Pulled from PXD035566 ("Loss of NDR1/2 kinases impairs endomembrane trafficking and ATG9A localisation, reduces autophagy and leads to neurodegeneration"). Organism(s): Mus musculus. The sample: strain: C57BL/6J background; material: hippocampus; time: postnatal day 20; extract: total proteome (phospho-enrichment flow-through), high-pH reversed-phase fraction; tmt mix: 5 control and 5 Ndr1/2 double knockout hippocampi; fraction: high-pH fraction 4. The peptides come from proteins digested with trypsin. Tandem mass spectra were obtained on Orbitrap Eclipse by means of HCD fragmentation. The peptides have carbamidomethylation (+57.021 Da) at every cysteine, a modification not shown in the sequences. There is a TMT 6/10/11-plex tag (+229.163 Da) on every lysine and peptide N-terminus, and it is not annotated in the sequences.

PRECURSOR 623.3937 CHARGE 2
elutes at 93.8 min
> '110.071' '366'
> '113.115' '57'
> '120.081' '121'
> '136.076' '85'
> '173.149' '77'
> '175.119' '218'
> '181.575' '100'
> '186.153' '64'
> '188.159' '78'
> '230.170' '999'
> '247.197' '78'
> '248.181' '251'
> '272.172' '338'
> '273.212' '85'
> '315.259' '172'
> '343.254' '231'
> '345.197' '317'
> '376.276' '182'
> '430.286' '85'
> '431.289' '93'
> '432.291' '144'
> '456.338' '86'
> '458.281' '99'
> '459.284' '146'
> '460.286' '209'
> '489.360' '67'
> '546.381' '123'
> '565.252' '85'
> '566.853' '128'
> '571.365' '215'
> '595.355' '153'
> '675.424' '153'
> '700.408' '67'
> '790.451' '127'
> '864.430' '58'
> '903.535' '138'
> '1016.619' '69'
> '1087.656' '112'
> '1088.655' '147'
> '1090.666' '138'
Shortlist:
* LLDEGKL: strong, 95%
Formula: C51[13C]8H102N10[15N]2O16
Backbone bonds with an ion: 5 of 6
Species: Mus musculus
Observed mass: 1244.773 Da
Stretches of unproven order: K6-L7
Ions assigned: [(230.170, "cleaved tag"), (315.259, "a(1)"), (343.254, "b(1)"), (456.338, "b(2)"), (489.360, "y(2)"), (546.381, "y(3)"), (571.365, "b(3)"), (675.424, "y(4)"), (700.408, "b(4)"), (790.451, "y(5)"), (903.535, "y(6)")]